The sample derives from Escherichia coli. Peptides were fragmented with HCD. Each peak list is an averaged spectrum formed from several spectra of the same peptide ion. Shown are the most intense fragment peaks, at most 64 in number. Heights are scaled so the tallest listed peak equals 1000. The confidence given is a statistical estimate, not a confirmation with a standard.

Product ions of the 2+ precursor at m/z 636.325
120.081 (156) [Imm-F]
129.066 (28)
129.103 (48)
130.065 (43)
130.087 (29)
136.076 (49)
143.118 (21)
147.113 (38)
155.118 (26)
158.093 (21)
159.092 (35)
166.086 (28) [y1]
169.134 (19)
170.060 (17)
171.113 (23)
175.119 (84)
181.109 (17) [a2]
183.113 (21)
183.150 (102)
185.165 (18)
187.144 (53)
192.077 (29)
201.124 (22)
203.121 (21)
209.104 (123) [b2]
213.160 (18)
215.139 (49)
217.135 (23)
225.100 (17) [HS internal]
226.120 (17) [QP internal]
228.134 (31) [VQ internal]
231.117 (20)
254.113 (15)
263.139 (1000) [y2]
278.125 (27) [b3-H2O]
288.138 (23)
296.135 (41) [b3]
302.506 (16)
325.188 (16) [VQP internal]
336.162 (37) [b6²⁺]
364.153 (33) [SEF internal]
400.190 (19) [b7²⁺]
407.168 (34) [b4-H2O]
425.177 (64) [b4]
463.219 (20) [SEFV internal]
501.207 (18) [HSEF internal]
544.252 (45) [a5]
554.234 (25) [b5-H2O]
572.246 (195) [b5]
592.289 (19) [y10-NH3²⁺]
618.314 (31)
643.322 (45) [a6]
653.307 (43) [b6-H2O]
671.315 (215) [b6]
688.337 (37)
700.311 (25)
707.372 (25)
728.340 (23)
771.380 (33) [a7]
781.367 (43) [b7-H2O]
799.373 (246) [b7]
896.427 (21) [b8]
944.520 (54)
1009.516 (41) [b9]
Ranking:
1. AHSEFVQPLPF (prob. 99%)
Modifications: none; Formula: C61H86N14O16; Monoisotopic mass: 1270.6346 Da; Residues whose order the peaks leave open: A1-H2